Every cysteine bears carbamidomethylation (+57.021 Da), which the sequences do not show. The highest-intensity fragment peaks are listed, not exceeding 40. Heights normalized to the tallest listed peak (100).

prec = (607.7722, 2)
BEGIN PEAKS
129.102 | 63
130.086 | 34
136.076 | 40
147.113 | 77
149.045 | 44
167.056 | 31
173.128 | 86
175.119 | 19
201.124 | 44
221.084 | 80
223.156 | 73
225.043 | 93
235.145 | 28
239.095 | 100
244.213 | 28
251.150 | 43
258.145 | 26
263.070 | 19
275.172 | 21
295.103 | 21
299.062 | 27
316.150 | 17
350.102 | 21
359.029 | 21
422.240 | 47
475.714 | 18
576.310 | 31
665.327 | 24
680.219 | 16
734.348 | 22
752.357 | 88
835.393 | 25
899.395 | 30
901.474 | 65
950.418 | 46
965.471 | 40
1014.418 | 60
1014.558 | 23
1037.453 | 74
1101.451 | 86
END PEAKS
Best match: LSDM(ox)SNEFQK [99%]
Modified residues: oxidation on M4; Molecular formula: C50H79N13O20S; Calculated monoisotopic mass: 1213.5285 Da; Precursor mass error: +1.1 ppm; Matched intensity: 51%; Protein: Uncharacterized protein (EHI_026470, C4M5W7); Protein positions: 33-42
What each peak is:
129.102,y1-H2O
130.086,y1-NH3
147.113,y1
173.128,a2
201.124,b2
258.145,y2-NH3
275.172,y2
316.150,b3
350.102,int. SDM(ox)
422.240,y3
665.327,y5
734.348,y6-H2O
752.357,y6
835.393,y7-CH4SO
899.395,y7
950.418,y8-CH4SO
1014.418,y8
1037.453,y9-CH4SO
1101.451,y9

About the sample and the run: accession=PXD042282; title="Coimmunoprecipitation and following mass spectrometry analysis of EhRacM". In terms of species, the sample is from Entamoeba histolytica HM-1:IMSS. Experimental condition: strain: HM-1:IMSS; material: trophozoites; genotype: HA-EhRacM overexpression; treatment: DSP crosslinking; medium: BIS medium; extract: anti-HA co-immunoprecipitation eluate. Proteins were digested with trypsin. MS instrument: Orbitrap Fusion Lumos.